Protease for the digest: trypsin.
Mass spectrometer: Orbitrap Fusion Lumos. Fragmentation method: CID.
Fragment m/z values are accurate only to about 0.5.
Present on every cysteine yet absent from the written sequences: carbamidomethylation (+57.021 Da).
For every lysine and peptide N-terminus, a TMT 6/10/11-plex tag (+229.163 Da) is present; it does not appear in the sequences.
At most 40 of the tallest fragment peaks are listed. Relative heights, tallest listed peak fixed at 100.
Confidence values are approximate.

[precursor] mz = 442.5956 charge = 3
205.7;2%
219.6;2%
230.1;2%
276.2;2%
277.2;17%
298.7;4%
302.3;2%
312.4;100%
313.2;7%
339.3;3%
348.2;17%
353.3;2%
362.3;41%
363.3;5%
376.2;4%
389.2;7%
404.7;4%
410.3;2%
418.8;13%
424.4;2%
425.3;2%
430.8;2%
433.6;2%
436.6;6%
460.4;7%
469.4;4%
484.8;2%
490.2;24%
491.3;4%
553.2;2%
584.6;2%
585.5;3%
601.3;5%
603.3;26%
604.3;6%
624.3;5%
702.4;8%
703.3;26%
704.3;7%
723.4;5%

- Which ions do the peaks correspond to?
  276.2 → y2 +TR
389.2 → y3 +L
490.2 → y4 +T
603.3 → y5 +L
302.3 → y5 2+
702.4 → y6 +V
219.6 → b2 2+ +AH
553.2 → b3 +D
277.2 → b3 2+
624.3 → b4 +A
312.4 → b4 2+
723.4 → b5 +V
362.3 → b5 2+
418.8 → b6 2+ +L
469.4 → b7 2+ +T
491.3 → y4 M+1
604.3 → y5 M+1

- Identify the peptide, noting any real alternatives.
  AHDAVLTLTR [0.99]

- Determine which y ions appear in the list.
  y2, y3, y4, y5 and y6.